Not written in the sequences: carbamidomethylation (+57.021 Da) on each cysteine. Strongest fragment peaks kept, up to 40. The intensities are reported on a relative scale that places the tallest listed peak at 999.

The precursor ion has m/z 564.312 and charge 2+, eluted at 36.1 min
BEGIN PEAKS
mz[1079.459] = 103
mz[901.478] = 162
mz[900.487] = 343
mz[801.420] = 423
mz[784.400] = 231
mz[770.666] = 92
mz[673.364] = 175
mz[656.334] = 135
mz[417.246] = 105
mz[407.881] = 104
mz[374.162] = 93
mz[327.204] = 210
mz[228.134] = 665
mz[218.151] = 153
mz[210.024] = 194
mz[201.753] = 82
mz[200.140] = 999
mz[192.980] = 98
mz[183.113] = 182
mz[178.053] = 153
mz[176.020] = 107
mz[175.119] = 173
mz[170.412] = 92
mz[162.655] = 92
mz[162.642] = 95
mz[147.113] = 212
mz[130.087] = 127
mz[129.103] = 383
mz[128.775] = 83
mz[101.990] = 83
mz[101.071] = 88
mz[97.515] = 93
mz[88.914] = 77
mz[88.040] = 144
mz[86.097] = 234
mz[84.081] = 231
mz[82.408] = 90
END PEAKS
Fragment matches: 147.113 [y1 +K]; 218.151 [y2 +A]; 417.246 [y4 +AQ]; 673.364 [y6 +QQ]; 801.420 [y7 +Q]; 900.487 [y8 +V]; 228.134 [b2 +NL]; 327.204 [b3 +V]; 129.103 [y1-H2O]; 130.087 [y1-NH3]; 656.334 [y6-NH3]; 784.400 [y7-NH3]; 200.140 [a2]; 84.081 [K-NH3 immonium]; 86.097 [L/I immonium]; 101.071 [Q immonium]
Likeliest peptide: NLVQQQAQAK [0.99]
Modified residues: none; Share of listed intensity explained: 66%; Bonds covered: 6 of 9; Observed mass: 1126.609 Da; Order not shown by the fragments: N1-L2, A7-Q8

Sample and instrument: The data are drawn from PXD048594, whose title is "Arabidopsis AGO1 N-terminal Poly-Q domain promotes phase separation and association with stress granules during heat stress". Sample source (organism): Arabidopsis thaliana. Sample conditions: material: seedlings, GFP immunoprecipitate. Proteolytic enzyme: trypsin. The instrument was Q Exactive Plus.